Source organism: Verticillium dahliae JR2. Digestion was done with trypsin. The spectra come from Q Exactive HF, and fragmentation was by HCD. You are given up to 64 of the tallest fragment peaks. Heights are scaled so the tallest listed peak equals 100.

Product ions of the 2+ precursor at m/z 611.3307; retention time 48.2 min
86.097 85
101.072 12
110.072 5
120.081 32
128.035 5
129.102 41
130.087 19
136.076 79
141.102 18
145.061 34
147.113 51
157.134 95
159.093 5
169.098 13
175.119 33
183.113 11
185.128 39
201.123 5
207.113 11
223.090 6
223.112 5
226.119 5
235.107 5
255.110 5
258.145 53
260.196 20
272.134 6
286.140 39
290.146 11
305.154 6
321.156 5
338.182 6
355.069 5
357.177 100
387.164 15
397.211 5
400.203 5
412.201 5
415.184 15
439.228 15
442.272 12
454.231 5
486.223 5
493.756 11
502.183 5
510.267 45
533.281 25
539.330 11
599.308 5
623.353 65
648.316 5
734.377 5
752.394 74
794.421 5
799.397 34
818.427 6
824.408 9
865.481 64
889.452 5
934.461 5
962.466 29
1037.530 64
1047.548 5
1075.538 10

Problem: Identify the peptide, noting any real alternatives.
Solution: DRN[Deamidated]DLIAYLK
P(correct): 99%
Also possible: none in contention

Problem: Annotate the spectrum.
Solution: 147.113 = y1 | 260.196 = y2 | 272.134 = b2 | 387.164 = b3 | 502.183 = b4 | 799.397 = b7 | 400.203 = b7(2+) | 962.466 = b8 | 1075.538 = b9 | 129.102 = y1-H2O | 130.087 = y1-NH3 | 255.110 = b2-NH3 | 934.461 = a8 | 1047.548 = a9 | 86.097 = imm. L/I | 136.076 = imm. Y

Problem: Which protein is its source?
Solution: Cytochrome c (BJF96_g4246, A0A2J8FGF0), residues 93 to 102.

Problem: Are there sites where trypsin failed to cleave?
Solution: The missed-cleavage count is 1, with no cut after R2.

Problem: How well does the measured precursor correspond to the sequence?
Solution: Against the calculated m/z of 611.3273, the error is +5.5 ppm.